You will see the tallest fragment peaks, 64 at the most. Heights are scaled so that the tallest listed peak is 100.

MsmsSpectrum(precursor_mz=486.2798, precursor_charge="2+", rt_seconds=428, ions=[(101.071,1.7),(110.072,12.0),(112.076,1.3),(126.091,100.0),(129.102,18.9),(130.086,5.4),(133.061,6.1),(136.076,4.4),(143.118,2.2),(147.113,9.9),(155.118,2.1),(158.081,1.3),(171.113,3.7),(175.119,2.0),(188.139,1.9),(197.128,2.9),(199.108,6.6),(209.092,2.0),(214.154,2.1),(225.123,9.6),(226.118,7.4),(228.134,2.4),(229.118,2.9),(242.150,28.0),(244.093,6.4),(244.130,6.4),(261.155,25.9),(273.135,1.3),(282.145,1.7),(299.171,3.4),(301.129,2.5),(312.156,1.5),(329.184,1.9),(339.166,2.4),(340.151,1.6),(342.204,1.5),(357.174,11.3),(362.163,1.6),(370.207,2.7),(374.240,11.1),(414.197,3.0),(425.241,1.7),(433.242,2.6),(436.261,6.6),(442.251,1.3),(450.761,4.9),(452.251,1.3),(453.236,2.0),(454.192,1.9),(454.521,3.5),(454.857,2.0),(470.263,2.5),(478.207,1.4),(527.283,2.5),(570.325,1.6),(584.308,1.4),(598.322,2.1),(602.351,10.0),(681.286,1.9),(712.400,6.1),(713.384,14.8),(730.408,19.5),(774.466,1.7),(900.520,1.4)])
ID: AK[Acetyl]QDIINK
ID confidence: confident, 99%
Explained intensity: 73% | Bonds covered: 6 of 7 | Protein match: Multifunctional 2-oxoglutarate metabolism enzyme (SCO5281, Q9FBR4) | Organism: Streptomyces coelicolor | Precursor neutral mass: 970.545 Da
Explained peaks:
m/z 101.071: Q immonium
m/z 126.091: K(ac)-NH3 immonium
m/z 129.102: y1-H2O
m/z 130.086: y1-NH3
m/z 143.118: K(ac) immonium
m/z 147.113: y1
m/z 214.154: a2
m/z 225.123: b2-NH3
m/z 242.150: b2
m/z 244.130: y2-NH3
m/z 261.155: y2
m/z 342.204: DII internal
m/z 357.174: QDI internal
m/z 370.207: b3
m/z 374.240: y3
m/z 414.197: K[Acetyl]QD internal
m/z 442.251: y7-NH3++
m/z 450.761: y7++
m/z 470.263: QDII internal
m/z 527.283: K[Acetyl]QDI internal
m/z 570.325: a5
m/z 598.322: b5
m/z 602.351: y5
m/z 712.400: y6-H2O
m/z 713.384: y6-NH3
m/z 730.408: y6
m/z 900.520: y7

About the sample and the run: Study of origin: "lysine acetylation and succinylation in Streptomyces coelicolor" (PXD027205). Source organism: Streptomyces coelicolor. Sample details: strain: M145; material: mycelium cells; medium: TSB with 50 mM glucose; time: log phase, 2 days. The protease here was trypsin. Recorded with HCD fragmentation (instrument: Q Exactive HF-X).